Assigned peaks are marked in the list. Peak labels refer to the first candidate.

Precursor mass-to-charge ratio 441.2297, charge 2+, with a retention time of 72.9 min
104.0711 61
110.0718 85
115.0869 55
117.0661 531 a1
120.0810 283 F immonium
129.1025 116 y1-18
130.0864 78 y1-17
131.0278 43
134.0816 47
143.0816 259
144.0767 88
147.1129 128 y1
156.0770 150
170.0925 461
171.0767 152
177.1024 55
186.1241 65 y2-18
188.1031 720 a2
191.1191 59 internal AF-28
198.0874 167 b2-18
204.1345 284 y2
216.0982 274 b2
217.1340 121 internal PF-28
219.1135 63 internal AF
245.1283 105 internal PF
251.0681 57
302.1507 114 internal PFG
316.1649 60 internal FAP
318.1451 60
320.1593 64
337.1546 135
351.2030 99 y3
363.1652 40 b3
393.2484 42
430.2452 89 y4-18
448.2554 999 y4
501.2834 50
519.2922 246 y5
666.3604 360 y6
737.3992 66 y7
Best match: (cam)-SAFAPFGK
Estimated probability: 0.90
Mods: carbamidomethylation on the N-terminus
Chemical formula: C42H60N10O11
Backbone bonds with an ion: 7 of 7
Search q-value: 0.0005
Order taken from the database: none

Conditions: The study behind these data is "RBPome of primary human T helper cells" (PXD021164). The sample was sourced from Homo sapiens. Experimental condition: material: CD4+ T helper cells (TH0 culture); treatment: UV crosslinking; extract: oligo-dT RNA interactome capture eluate, RNase treated. Peptides were generated by digestion with trypsin. Acquisition: HCD on Q Exactive HF.